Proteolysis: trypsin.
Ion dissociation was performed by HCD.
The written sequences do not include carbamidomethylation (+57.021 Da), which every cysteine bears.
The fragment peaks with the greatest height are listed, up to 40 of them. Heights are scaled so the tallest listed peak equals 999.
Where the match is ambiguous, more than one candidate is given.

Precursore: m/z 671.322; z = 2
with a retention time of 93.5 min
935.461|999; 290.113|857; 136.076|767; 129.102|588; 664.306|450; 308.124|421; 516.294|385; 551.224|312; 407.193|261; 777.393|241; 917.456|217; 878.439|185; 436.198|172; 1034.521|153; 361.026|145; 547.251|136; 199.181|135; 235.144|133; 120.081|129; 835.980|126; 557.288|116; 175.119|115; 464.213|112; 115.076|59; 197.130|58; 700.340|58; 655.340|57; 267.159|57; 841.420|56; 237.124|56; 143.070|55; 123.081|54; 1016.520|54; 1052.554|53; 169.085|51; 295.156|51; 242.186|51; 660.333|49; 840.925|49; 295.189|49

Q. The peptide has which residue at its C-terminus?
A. Arginine (R)

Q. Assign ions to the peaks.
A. 175.12 (y(1) +R), 436.20 (y(3) +CT), 551.22 (y(4) +D), 664.31 (y(5) +L), 777.39 (y(6) +L), 878.44 (y(7) +T), 935.46 (y(8) +G), 1034.52 (y(9) +V), 308.12 (b(2) +(carb)-TY), 407.19 (b(3) +V), 464.21 (b(4) +G), 917.46 (y(8)-18), 1016.52 (y(9)-18), 290.11 (b(2)-18), 547.25 (b(5)-18), 660.33 (b(6)-18), 136.08 (imm. Y)

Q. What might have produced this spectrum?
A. (carb)-TYVGTLLDCTR
Confidence: 0.90
Not ruled out: nothing close